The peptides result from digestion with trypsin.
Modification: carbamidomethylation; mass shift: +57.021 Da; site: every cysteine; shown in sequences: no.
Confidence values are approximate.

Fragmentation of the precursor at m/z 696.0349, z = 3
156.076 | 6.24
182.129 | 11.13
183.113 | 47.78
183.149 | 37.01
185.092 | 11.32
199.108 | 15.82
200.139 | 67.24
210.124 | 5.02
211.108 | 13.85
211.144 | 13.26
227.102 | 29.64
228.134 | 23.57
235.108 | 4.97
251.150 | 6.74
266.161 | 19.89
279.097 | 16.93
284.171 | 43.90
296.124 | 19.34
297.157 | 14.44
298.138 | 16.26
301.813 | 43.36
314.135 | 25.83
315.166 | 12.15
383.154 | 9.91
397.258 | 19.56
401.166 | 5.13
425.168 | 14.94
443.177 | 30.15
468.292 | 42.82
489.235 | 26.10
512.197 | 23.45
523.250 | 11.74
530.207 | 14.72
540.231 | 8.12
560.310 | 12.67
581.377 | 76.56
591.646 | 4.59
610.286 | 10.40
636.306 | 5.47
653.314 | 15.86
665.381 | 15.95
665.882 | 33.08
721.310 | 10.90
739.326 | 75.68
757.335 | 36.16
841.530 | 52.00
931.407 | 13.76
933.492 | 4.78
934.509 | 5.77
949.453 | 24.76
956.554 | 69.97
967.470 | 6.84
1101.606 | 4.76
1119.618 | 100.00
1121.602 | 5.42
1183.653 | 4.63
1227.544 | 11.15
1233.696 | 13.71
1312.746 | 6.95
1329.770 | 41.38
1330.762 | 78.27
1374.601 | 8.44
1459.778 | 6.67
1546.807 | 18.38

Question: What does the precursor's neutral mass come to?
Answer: Neutral mass: 2085.083 Da; formula: (m/z − 1.00728) × 3.

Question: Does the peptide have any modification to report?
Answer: Nope.

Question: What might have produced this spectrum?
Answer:
#1 QVSPESEPIYDFIIALHK | firm, 99%

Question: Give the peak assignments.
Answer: 1119.62 [y9], 581.38 [y5], 739.33 [b7-18], 956.55 [y8], 200.14 [a2], 841.53 [y7], 284.17 [y2], 468.29 [y4], 183.15 [internal-PI-28], 757.34 [b7], 443.18 [internal-PESE], 227.10 [internal-PE], 489.24 [internal-PIYD], 314.14 [internal-SPE], 949.45 [b9-18], 228.13 [b2], 266.16 [y2-18], 397.26 [y3], 296.12 [internal-SPE-18], 279.10 [internal-YD], 298.14 [b3-17], 665.38 [y11^2], 653.31 [internal-PESEPI], 199.11 [internal-PE-28], 297.16 [b3-18], 211.11 [b2-17], 211.14 [internal-PI], 560.31 [y9^2], 315.17 [b3], 523.25 [b5-18], 185.09 [internal-SP], 1227.54 [b11-18], 610.29 [b6-18], 540.23 [internal-PESEP], 967.47 [b9], 251.15 [internal-LH], 636.31 [internal-PIYDF], 401.17 [internal-SPES], 210.12 [b2-18], 1101.61 [y9-18]

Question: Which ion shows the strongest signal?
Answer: m/z 1119.618, ion y9, the last 9 residues (YDFIIALHK), charge 1+.